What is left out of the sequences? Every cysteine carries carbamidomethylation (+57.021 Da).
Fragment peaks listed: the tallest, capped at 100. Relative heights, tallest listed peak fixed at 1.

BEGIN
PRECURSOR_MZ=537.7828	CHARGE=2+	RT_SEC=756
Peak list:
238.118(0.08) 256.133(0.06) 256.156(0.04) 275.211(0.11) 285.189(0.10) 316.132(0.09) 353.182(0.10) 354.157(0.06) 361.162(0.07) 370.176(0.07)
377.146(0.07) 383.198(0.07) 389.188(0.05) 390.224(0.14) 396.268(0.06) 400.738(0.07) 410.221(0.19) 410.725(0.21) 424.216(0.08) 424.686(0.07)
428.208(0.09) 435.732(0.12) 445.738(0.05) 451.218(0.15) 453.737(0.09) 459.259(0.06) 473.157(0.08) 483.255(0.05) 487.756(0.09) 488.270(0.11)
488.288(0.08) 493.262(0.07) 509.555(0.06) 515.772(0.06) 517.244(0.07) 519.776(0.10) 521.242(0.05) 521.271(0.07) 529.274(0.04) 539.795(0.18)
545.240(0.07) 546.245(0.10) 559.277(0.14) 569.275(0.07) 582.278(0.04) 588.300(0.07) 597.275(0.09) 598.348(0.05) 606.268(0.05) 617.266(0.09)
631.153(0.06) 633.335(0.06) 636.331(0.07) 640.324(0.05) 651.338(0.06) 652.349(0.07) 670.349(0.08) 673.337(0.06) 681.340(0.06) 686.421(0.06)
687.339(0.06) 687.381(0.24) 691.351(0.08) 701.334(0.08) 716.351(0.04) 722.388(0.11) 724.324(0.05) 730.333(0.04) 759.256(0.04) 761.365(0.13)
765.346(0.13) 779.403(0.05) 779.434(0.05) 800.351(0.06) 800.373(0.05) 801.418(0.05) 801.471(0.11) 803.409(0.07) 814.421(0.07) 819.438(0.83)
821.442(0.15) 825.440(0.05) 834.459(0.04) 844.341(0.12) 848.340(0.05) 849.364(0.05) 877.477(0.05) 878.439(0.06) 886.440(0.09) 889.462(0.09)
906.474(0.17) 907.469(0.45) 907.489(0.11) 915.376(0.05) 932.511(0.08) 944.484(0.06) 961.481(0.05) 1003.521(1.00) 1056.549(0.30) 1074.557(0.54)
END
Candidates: {"APSPANFDKK": 0.99}
Mods: none
Molecular formula: C48H75N13O15
Precursor mass error: +0.5 ppm
Share of listed intensity explained: 36%
Cleavages seen: 6 of 9
Source protein: Pyruvate dehydrogenase E1 component subunit alpha (pdhA, Q57D10)
Residues: 23-32
Observed mass: 1073.551 Da
Order not shown by the fragments: N6-D8
Marked peaks: 238.118: b3-18, 256.133: b3, 275.211: y2, 353.182: b4, 377.146: internal NFD, 410.221: y7(2+), 424.216: b5, 453.737: y8(2+), 493.262: y9-18(2+), 521.242: b6-17, 529.274: parent-17(2+), 545.240: internal PANFD, 633.335: y5-18, 651.338: y5, 722.388: y6, 800.351: b8, 801.418: y7-18, 819.438: y7, 906.474: y8, 1003.521: y9, 1074.557: parent

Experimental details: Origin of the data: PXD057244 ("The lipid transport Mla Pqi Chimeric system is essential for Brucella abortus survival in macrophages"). Taxon: Brucella abortus. The study characterises Mpc, a lipid transport complex with homology to the Mla and Pqi systems, in Brucella abortus, looking at its roles in envelope stress tolerance, macrophage survival and outer membrane vesicle lipid composition. This proteomics dataset is a Strep-tag pull-down of MpcA from a strain carrying chromosomal MpcA-StrepTag, used to identify its interaction partners. Recorded for this sample: material: cell lysate; extract: Strep-tag affinity pull-down of MpcA (MagStrep XT beads). Digestion of the proteins employed trypsin. Acquisition was done on timsTOF Pro.